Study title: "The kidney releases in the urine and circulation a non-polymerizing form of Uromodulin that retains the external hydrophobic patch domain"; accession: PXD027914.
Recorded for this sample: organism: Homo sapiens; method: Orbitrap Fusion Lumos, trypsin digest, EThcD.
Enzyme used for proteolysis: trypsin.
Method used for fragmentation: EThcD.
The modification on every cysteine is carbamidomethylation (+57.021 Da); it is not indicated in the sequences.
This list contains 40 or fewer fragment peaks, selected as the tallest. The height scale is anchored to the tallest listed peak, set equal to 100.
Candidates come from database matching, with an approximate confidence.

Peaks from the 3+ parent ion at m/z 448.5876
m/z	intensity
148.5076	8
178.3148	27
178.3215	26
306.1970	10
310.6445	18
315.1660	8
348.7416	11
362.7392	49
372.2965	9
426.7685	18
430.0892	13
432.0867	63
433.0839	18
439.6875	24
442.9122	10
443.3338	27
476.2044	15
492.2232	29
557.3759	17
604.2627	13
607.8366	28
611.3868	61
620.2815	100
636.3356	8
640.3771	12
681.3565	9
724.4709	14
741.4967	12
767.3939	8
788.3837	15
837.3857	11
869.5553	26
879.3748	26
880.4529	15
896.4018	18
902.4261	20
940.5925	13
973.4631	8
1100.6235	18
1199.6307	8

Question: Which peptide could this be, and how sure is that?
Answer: KLLANAIQACNK
Est. probability: 0.99

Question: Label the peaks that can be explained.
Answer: b6^2+ 306.1970, y5^2+ 310.6445, b7^2+ 362.7392, c3 372.2965, b8^2+ 426.7685, parent-NH3^3+ 442.9122, c4 443.3338, z4 476.2044, y4 492.2232, c5 557.3759, z5 604.2627, c11^2+ 607.8366, b6 611.3868, y5 620.2815, b7 724.4709, c7 741.4967, z7 788.3837, c8 869.5553, z8 902.4261, c9 940.5925, z9 973.4631, c10 1100.6235, z11 1199.6307

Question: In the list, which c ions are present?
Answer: c3, c4, c5, c7, c8, c9, c10 and c11.

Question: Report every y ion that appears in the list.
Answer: y4 and y5.

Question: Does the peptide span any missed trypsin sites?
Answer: Uncut after K1; total 1.

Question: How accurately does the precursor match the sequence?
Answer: Calculation gives m/z 448.5870, hence an error of +1.4 ppm.